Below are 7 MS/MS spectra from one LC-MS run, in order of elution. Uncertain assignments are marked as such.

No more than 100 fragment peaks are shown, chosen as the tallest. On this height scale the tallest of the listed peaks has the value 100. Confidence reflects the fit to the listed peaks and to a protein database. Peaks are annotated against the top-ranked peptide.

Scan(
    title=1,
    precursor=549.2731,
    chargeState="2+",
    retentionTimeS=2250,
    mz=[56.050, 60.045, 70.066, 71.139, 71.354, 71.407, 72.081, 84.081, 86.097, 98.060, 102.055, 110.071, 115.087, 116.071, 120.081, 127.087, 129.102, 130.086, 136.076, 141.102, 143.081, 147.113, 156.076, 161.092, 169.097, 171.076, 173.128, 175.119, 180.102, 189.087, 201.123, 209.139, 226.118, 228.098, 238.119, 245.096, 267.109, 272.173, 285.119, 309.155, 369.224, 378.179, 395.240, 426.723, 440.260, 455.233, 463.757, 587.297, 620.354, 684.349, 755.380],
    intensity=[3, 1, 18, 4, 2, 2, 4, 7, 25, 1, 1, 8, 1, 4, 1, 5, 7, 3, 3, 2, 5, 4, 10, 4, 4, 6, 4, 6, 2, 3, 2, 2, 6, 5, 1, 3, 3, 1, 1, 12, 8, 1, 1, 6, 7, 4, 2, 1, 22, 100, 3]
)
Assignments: y_1 at 175.119; y_2 at 272.173; y_3 at 369.224; y_4 at 440.260; y_5 at 587.297; y_6 at 684.349; y_7 at 755.380; y_8^2 at 426.723; y_9^2 at 455.233; b_2 at 189.087; y_6-CH4SO at 620.354; b_2-H2O at 171.076; b_3-H2O at 228.098; a_1 at 60.045; a_2 at 161.092; internal PA-CO at 141.102; internal PA at 169.097; internal GPA at 226.118; internal PM(ox) at 245.096; imm. P at 70.066
Interpretation: STGPAPM(ox)APPR
Confidence: 0.99
Calculated mass: 1096.5335 Da; Backbone bonds with an ion: 9 of 10; Species: Homo sapiens; Order taken from the database: S1-T2

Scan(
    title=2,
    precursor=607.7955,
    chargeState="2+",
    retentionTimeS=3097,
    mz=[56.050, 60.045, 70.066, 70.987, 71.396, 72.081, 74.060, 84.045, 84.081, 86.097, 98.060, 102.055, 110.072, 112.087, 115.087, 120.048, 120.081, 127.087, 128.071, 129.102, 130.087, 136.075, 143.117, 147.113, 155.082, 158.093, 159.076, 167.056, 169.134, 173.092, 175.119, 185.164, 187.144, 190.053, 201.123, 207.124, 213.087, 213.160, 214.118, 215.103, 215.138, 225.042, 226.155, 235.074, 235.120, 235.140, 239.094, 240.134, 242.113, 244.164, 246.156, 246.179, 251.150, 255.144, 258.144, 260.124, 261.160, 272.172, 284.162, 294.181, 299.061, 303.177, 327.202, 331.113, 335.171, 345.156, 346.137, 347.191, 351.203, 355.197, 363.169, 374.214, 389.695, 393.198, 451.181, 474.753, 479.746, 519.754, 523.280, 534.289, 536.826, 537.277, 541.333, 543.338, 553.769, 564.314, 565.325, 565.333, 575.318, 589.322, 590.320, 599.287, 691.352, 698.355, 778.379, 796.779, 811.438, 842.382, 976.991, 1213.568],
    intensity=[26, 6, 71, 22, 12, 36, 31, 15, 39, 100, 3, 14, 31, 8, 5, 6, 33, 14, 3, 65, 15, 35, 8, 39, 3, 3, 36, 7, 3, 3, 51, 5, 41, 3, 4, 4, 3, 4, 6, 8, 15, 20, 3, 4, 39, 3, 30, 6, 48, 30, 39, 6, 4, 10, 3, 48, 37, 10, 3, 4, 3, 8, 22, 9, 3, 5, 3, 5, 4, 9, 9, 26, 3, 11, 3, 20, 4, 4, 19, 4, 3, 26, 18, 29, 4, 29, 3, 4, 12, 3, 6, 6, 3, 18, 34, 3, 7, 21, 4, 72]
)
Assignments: y_1 at 175.119; y_2 at 246.156; y_3 at 303.177; y_4 at 374.214; y_5 at 537.277; y_8 at 842.382; b_2 at 159.076; b_3 at 260.124; y_1-NH3 at 158.093; y_7-CH4SO at 691.352; y_8-CH4SO at 778.379; y_10-H2O^2 at 519.754; b_3-H2O at 242.113; b_4-H2O at 355.197; a_1 at 60.045; precursor-NH3^2 at 599.287; internal AYAG at 363.169; imm. T at 74.060; imm. L/I at 86.097; imm. R-NH3 at 112.087; imm. Y at 136.075
Interpretation: SATLSM(ox)AYAGAR
Confidence: 0.99
Calculated mass: 1213.5761 Da; Backbone bonds with an ion: 8 of 11; Species: Homo sapiens; Order taken from the database: S1-A2, S5-A7

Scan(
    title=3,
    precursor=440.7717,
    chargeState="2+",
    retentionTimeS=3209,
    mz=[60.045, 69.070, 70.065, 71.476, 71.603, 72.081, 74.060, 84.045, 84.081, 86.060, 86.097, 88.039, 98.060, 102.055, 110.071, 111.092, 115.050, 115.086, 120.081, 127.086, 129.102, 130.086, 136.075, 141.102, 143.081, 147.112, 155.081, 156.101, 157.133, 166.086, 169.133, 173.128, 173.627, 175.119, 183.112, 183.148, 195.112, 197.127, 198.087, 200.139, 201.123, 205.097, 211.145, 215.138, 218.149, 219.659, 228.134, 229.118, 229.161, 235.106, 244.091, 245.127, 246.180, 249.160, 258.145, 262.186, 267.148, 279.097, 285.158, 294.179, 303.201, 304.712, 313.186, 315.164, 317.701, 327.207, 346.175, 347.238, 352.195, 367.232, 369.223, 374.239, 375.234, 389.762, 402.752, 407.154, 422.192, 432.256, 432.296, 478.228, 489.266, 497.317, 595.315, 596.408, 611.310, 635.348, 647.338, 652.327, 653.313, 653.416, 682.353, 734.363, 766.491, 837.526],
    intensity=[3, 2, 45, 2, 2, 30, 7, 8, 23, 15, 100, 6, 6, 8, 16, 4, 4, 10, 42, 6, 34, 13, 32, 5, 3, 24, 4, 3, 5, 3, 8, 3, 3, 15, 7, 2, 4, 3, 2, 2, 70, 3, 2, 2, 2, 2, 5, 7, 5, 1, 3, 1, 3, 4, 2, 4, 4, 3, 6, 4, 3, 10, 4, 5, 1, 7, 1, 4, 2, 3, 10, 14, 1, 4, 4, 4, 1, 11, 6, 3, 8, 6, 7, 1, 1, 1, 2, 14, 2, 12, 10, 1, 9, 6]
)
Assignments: y_1 at 175.119; y_3 at 369.223; y_4 at 497.317; y_4^2 at 249.160; y_6^2 at 327.207; y_7 at 766.491; b_1 at 115.050; b_2 at 228.134; b_3 at 285.158; y_3-NH3 at 352.195; y_7-NH3^2 at 375.234; b_3-H2O at 267.148; a_2 at 200.139; precursor-NH3^2 at 432.256; imm. P at 70.065; imm. V at 72.081; imm. K-NH3 at 84.081; imm. L/I at 86.097
Interpretation: (carb)-AIGVKPPR
Confidence: 0.45
Runners-up: none of these (0.55)

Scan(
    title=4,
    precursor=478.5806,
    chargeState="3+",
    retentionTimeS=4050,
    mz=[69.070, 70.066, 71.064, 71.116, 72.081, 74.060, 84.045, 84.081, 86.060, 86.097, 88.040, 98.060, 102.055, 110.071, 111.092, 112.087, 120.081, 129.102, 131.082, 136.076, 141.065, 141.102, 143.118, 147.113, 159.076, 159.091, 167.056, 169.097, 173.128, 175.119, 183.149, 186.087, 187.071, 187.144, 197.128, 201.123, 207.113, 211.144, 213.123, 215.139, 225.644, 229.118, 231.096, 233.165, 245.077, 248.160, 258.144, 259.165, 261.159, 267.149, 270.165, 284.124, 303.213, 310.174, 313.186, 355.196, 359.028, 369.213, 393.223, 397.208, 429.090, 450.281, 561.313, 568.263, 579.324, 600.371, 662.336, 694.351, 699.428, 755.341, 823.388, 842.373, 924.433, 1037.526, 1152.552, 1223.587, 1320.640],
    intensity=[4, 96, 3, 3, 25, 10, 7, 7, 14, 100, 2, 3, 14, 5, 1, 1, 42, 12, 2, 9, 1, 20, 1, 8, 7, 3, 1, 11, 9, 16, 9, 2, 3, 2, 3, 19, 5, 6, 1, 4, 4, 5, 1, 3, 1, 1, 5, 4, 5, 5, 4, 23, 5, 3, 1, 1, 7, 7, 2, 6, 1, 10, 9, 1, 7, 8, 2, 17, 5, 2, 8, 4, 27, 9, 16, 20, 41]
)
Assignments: y_1 at 175.119; y_2 at 303.213; y_3 at 450.281; y_3^2 at 225.644; y_4 at 579.324; y_5 at 694.351; y_6 at 823.388; y_7 at 924.433; y_8 at 1037.526; y_9 at 1152.552; y_10 at 1223.587; y_11 at 1320.640; b_2 at 211.144; b_4 at 397.208; y_4-H2O at 561.313; y_9-NH3^2 at 568.263; a_2 at 183.149; a_4 at 369.213; internal PA-CO at 141.102; internal AD-CO at 159.076; internal PA at 169.097; internal AD at 187.071; internal IT-CO at 187.144; internal IT-H2O at 197.128; internal DI-CO at 201.123; internal IT at 215.139; internal DI at 229.118; internal TE at 231.096; internal ED at 245.077; internal PAD at 284.124; imm. P at 70.066; imm. T at 74.060; imm. E-H2O at 84.045; imm. K-NH3 at 84.081; imm. L/I at 86.097; imm. D at 88.040; imm. E at 102.055; imm. R-NH3 at 112.087; imm. F at 120.081
Interpretation: LPADITEDEFKR
Confidence: 0.99
Calculated mass: 1432.7198 Da; Backbone bonds with an ion: 11 of 11; Species: Homo sapiens; Order taken from the database: none

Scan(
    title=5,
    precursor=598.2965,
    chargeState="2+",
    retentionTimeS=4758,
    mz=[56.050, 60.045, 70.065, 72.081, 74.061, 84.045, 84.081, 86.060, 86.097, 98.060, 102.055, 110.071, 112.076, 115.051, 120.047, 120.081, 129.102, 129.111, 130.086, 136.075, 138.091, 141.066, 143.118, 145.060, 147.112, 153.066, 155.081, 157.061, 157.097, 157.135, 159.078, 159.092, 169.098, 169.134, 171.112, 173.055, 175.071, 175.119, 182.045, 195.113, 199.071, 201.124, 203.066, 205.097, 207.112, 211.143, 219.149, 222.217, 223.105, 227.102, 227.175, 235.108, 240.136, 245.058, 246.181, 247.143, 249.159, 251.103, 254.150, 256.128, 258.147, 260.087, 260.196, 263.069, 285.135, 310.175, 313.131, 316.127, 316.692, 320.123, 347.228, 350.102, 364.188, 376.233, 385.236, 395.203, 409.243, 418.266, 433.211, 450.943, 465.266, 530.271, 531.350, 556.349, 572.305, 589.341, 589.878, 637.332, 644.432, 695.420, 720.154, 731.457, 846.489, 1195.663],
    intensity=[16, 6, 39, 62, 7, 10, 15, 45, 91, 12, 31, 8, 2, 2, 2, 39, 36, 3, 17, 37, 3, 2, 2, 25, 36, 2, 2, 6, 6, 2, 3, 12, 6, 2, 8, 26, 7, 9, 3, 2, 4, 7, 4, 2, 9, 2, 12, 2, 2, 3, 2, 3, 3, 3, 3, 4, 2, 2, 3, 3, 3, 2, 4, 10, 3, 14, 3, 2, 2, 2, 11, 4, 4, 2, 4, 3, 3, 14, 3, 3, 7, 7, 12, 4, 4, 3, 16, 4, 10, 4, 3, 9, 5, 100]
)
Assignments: y_1 at 147.112; y_2 at 260.196; y_3 at 347.228; y_4 at 418.266; y_5 at 531.350; y_6 at 644.432; y_8 at 846.489; b_2 at 203.066; b_3 at 350.102; y_1-H2O at 129.102; y_1-NH3 at 130.086; a_1 at 60.045; a_2 at 175.071; imm. K-NH3 at 84.081; imm. L/I at 86.097
Interpretation: SDM(ox)DSILASLK
Confidence: 0.98
Calculated mass: 1194.5802 Da; Backbone bonds with an ion: 8 of 10; Species: Homo sapiens; Order taken from the database: S1-D2, D4-S5

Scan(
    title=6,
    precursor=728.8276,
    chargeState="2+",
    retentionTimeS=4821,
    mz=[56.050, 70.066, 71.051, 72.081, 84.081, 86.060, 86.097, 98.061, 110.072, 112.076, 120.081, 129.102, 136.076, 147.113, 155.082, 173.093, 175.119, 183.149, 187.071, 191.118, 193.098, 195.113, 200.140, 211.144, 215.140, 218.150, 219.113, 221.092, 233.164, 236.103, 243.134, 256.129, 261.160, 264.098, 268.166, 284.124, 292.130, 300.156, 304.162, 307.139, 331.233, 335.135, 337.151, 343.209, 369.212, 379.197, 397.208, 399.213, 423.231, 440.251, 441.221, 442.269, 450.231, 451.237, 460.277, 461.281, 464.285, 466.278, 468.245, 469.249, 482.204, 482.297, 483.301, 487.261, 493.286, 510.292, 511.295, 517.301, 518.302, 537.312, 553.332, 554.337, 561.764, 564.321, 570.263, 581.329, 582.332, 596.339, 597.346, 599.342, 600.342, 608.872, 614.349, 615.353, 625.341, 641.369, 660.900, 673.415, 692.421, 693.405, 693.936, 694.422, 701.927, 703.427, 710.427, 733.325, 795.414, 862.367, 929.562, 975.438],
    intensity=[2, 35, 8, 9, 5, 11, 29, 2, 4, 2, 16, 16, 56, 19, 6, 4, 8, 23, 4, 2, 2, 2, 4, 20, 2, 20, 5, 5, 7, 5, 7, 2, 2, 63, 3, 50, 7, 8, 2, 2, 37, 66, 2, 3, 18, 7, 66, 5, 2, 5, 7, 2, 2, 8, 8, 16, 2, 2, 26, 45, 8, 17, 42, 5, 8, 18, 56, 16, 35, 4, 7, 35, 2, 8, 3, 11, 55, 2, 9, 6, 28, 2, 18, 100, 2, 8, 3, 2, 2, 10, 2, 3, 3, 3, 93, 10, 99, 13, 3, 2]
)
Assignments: y_1 at 175.119; y_2 at 304.162; y_3 at 441.221; y_4 at 570.263; y_5 at 733.325; y_6 at 862.367; y_8^2 at 561.764; b_2 at 264.098; b_3 at 335.135; b_4 at 482.204; a_2 at 236.103; a_3 at 307.139; imm. L/I at 86.097; imm. H at 110.072; imm. F at 120.081; imm. Y at 136.076
Interpretation: (carb)-GYAFIEYEHER
Confidence: 0.30
Runners-up: none of these (0.70)

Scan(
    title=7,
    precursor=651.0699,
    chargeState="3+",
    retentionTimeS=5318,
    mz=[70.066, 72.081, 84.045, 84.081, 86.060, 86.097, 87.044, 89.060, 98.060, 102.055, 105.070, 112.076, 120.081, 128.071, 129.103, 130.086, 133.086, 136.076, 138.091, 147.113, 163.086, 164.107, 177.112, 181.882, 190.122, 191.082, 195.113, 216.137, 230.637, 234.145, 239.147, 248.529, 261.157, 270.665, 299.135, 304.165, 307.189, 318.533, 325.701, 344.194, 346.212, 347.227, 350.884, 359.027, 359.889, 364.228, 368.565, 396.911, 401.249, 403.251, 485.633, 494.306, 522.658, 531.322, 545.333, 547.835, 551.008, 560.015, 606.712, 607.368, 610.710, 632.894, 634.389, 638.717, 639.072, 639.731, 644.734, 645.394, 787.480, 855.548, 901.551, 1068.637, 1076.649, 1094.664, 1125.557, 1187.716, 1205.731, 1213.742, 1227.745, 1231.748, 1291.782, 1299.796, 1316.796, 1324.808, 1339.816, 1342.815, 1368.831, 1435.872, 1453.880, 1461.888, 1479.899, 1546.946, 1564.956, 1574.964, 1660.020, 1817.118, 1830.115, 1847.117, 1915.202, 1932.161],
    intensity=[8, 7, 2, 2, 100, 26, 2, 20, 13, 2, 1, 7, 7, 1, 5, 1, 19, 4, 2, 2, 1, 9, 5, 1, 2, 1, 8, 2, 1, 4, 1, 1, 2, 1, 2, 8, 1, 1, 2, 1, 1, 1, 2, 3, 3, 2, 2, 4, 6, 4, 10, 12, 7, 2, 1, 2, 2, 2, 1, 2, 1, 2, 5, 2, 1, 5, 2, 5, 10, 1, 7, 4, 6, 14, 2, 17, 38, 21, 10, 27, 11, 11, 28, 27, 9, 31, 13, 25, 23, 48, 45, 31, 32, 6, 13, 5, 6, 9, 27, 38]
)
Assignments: nothing assigned
Interpretation: no reliable match

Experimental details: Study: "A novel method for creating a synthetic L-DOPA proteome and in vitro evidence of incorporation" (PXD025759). The sample material stems from Homo sapiens. Recorded for this sample: strain: SH-SY5Y; material: cell lysate tryptic digest (pooled, untreated cells); treatment: tyrosinase conversion; dose: tyrosinase:peptide 10:1. enzyme=trypsin. Acquisition instrument: Q Exactive.